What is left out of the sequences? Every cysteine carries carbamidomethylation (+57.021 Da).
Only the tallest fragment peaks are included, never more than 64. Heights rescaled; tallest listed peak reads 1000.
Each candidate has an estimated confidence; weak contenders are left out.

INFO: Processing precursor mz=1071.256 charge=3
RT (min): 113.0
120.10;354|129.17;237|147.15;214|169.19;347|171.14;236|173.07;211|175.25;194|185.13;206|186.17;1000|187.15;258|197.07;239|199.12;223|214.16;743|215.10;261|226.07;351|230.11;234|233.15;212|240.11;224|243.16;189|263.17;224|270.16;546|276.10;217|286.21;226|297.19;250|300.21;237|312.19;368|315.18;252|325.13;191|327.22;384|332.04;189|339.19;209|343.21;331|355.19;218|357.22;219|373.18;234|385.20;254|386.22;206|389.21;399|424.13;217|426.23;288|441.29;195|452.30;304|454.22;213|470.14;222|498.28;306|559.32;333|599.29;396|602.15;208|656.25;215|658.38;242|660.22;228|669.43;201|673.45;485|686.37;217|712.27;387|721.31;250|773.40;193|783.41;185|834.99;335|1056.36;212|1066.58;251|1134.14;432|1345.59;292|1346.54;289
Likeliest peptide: LGVLDASECPPTFGVPHGLVVGLIAGGPGALLK (confidence 0.90)
Modifications: only the fixed ones; Theoretical neutral mass: 3210.7475 Da; Intensity explained: 27%; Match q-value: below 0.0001; Stretches of unproven order: L1-G2, L4-D5, A6-S7, E8-C9, P10-T12, F13-V15, P16-V21, G22-I24, G26-A30
Explained peaks:
| m/z | ion |
|---|---|
| 147.15 | y1 |
| 373.18 | y3 |
| 712.27 | y8 |
| 783.41 | y9 |
| 1066.58 | y12 |
| 834.99 | y18++ |
| 658.38 | y21+++ |
| 1134.14 | y24++ |
| 171.14 | b2 |
| 270.16 | b3 |
| 498.28 | b5 |
| 656.25 | b7 |
| 129.17 | y1-H2O |
| 243.16 | y2-NH3 |
| 426.23 | y4-H2O |
| 355.19 | y3-H2O or a4 |
| 120.10 | Imm-F |

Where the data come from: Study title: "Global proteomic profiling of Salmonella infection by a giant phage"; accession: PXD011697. Organism: Salmonella phage SPN3US. The sample: material: cells; medium: M9CA medium with glucose. The peptides come from proteins digested with trypsin. Measured on Orbitrap Fusion Lumos. The fragment scans are low resolution (about ±0.5 m/z).